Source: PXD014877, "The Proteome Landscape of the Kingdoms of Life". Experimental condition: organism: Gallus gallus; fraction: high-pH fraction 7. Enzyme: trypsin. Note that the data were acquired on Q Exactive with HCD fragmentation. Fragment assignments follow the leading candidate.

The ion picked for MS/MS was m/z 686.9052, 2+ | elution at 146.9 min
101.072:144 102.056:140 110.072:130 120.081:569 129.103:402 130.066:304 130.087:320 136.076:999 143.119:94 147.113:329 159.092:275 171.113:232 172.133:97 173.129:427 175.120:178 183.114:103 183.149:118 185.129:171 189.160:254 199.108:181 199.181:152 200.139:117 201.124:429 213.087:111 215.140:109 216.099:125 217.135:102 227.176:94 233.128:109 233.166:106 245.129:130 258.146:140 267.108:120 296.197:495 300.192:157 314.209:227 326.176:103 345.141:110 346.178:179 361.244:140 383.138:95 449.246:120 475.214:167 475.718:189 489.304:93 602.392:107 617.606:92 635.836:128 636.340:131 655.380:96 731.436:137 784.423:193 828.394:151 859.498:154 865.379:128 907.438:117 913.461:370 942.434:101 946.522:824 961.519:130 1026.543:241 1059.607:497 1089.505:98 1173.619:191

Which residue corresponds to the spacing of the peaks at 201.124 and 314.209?
gap=113.085; residue=leucine or isoleucine (L/I); residue mass=113.084

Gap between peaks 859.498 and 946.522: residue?
Between the peaks lies a gap of 87.024, matching serine (S), for which the residue mass is 87.032.

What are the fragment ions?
{"147.11": "y1 +K", "361.24": "y3 +TL", "489.30": "y4 +Q", "602.39": "y5 +I", "731.44": "y6 +E", "859.50": "y7 +Q", "946.52": "y8 +S", "1059.61": "y9 +L", "201.12": "b2 +LS", "314.21": "b3 +I", "129.10": "y1-H2O", "130.09": "y1-NH3", "183.11": "b2-H2O", "296.20": "b3-H2O", "173.13": "a2", "345.14": "int(SQE)", "101.07": "imm(Q)", "102.06": "imm(E)"}

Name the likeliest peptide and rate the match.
{"LSILSQEIQTLK": "99%"}

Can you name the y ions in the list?
y1, y3, y4, y5, y6, y7, y8 and y9.

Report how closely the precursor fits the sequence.
Calculated m/z: 686.9059; error: -1.1 ppm.